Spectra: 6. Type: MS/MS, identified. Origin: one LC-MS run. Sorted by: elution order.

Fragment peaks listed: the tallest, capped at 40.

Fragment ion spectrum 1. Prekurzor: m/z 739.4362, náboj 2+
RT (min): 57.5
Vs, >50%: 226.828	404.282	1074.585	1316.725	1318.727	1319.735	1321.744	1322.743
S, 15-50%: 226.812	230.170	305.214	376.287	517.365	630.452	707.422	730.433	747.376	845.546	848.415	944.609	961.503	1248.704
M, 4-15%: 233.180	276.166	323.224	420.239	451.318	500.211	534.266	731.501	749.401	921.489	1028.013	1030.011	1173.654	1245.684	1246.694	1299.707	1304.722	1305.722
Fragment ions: 305.21 (tag ion) | 376.29 (a1) | 404.28 (b1) | 517.37 (b2) | 534.27 (y5) | 630.45 (b3) | 730.43 (parent-H2O^2+) | 731.50 (b4) | 747.38 (y8) | 845.55 (b6) | 848.42 (y9) | 944.61 (b7) | 961.50 (y10) | 1074.59 (y11)
Ranked matches: {"[TMTpro]-VILTGGVSANSR": 0.99}
PTMs: a TMTpro tag on the N-terminus | From protein: tRNA N6-adenosine threonylcarbamoyltransferase (tsaD, Q6MQ48)

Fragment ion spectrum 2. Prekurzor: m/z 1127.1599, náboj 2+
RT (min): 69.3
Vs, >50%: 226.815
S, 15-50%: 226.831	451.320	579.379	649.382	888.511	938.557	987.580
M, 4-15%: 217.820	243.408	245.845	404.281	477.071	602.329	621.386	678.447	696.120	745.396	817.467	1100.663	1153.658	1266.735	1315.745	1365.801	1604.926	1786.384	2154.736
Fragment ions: 404.28 (b1) | 451.32 (y1) | 579.38 (y2) | 621.39 (a4) | 649.38 (b4) | 678.45 (y3) | 817.47 (b6) | 888.51 (b7) | 938.56 (y5) | 987.58 (b8) | 1100.66 (b9) | 1153.66 (y7) | 1266.74 (y8) | 1315.75 (b11) | 1365.80 (y9) | 1604.93 (y12)
Ranked matches: {"[TMTpro]-VSGTPAAVINTPYVQK[TMTpro]": 0.99}
PTMs: a TMTpro tag on the N-terminus and a TMTpro tag on K16 | From protein: 2-nitropropane dioxygenase (Bd2156, Q6ML62)

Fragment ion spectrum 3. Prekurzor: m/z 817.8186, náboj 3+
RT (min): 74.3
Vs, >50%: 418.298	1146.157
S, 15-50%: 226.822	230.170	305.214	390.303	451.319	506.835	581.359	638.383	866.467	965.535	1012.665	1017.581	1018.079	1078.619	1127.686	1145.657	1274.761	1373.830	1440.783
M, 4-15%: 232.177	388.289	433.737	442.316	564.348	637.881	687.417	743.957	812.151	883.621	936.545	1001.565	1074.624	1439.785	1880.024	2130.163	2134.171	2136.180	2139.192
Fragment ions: 305.21 (tag ion) | 390.30 (a1) | 418.30 (b1) | 442.32 (y2^2+) | 451.32 (y1) | 506.84 (y3^2+) | 564.35 (y4^2+) | 581.36 (b2) | 637.88 (y5^2+) | 638.38 (b3) | 687.42 (y6^2+) | 743.96 (y7^2+) | 866.47 (b7) | 883.62 (y2) | 965.54 (b8) | 1012.67 (y3) | 1017.58 (y14^2+) | 1018.08 (y14^2+ 13C) | 1078.62 (b9) | 1127.69 (y4) | 1274.76 (y5) | 1373.83 (y6) | 1439.79 (b12) | 1440.78 (b12 13C)
Ranked matches: {"[TMTpro]-IYGGGGGVIVFDEK[TMTpro]K[TMTpro]": 0.99}
PTMs: a TMTpro tag on the N-terminus, a TMTpro tag on K14 and a TMTpro tag on K15 | From protein: Fused isobutyryl-CoA mutase (icmF, Q6MLZ8)

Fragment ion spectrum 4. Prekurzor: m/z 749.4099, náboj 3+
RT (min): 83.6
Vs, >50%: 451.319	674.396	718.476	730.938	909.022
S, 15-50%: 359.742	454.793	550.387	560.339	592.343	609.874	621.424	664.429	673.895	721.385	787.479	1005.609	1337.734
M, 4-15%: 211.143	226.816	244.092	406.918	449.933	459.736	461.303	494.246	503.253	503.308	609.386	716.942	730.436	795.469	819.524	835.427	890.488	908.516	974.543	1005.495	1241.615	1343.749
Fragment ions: 451.32 (y1) | 461.30 (b2) | 503.31 (y6^2+) | 550.39 (y2) | 592.34 (b3) | 664.43 (y3) | 721.39 (b4) | 795.47 (y4) | 835.43 (b5) | 1005.50 (b7-H2O) | 1005.61 (y6) | 1241.62 (b9)
Ranked matches: {"[TMTpro]-GVMENTSFAPLMNVK[TMTpro]": 0.99}
PTMs: a TMTpro tag on the N-terminus and a TMTpro tag on K15 | From protein: Thiamine ABC transporter (thiB, Q6MQ87)

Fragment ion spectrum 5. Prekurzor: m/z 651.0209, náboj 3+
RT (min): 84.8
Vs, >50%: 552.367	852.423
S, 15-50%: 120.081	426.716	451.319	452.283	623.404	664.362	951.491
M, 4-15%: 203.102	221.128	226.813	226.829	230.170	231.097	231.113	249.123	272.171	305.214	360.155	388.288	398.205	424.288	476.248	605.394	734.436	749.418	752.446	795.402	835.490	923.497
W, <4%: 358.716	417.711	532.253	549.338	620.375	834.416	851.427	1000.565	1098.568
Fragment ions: 120.08 (immonium F) | 203.10 (internal TE-CO) | 221.13 (internal FT-CO) | 231.10 (internal TE) | 231.11 (internal FT-H2O) | 249.12 (internal FT) | 305.21 (tag ion) | 424.29 (a1) | 451.32 (y1) | 452.28 (b1) | 549.34 (b2) | 552.37 (y2) | 605.39 (y3-H2O) | 623.40 (y3) | 664.36 (b3) | 734.44 (y4-H2O) | 752.45 (y4) | 795.40 (b4) | 834.42 (b5-H2O) | 835.49 (y5-H2O) | 852.42 (b5) | 923.50 (a6) | 951.49 (b6) | 1000.57 (y6) | 1098.57 (b7)
Ranked matches: {"[TMTpro]-FPDMGVFTEATK[TMTpro]": 0.99}
PTMs: a TMTpro tag on the N-terminus and a TMTpro tag on K12 | From protein: D-alanine--D-alanine ligase (ddl, Q6MQ94)

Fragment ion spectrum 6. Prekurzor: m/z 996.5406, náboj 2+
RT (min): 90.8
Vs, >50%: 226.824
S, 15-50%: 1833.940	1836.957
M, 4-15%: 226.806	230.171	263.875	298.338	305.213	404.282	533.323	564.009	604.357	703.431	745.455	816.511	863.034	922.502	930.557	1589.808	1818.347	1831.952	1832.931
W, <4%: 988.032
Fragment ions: 305.21 (tag ion) | 404.28 (b1) | 533.32 (b2) | 604.36 (b3) | 703.43 (b4) | 816.51 (b5) | 930.56 (b6) | 988.03 (parent-NH3^2+)
Ranked matches: {"[TMTpro]-VEAVINLMGESIAGER": 0.90}
PTMs: a TMTpro tag on the N-terminus | From protein: Cell division inhibitor SULA (sulA, Q6ML18)

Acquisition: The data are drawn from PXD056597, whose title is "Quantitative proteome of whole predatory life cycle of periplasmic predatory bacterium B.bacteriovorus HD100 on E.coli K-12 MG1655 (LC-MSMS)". Species: Bdellovibrio bacteriovorus HD100. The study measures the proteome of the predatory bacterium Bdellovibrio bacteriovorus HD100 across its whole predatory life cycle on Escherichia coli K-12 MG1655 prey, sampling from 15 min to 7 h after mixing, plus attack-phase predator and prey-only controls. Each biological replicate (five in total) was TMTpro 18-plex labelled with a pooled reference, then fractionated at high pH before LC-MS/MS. Sample conditions: strain: HD100 and K-12 MG1655; material: cell pellet; genotype: wild type; medium: Ca/HEPES buffer. Digestion protease: trypsin. Instrument of acquisition: Orbitrap Fusion Lumos.